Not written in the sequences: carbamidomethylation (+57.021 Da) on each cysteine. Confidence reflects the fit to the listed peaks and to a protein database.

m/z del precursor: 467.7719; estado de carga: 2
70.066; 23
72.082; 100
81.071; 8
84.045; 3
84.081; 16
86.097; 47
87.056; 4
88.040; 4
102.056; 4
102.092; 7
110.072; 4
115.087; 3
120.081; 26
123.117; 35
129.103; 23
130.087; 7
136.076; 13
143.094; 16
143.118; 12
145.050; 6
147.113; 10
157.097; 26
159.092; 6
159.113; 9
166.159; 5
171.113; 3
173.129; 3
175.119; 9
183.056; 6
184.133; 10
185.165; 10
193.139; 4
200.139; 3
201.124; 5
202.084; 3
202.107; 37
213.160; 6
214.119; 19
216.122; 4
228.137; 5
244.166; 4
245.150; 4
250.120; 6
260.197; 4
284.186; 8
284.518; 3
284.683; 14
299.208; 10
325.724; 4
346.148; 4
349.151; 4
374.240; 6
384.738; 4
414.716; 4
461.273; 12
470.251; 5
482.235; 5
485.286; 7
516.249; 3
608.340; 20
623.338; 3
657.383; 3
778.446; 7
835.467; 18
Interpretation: VGGLFSNLK (prob. 0.99)
Calculated monoisotopic mass: 933.5284 Da
Intensity explained: 52%
Precursor neutral mass: 933.529 Da
Order not shown by the fragments: none
Annotation:
Imm-V 72.082
Imm-K-NH3 84.081
Imm-L/I 86.097
Imm-N 87.056
Imm-F 120.081
a(2) 129.103
y(1)-NH3 130.087
int. GL-CO 143.118
y(1) 147.113
b(2) 157.097
int. GL 171.113
int. SN 202.084
b(3) 214.119
y(2) 260.197
int. FSN 349.151
y(3) 374.240
y(4) 461.273
y(5) 608.340
y(7) 778.446
y(8) 835.467

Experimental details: This one is from Ectocarpus siliculosus. Experimental condition: strain: Ec32; material: histones from isolated nuclei; extract: acid-extracted histones, SDS-PAGE gel band, protease digest. Protein cleavage by trypsin. Spectra were acquired by HCD fragmentation; the instrument was Q Exactive HF-X.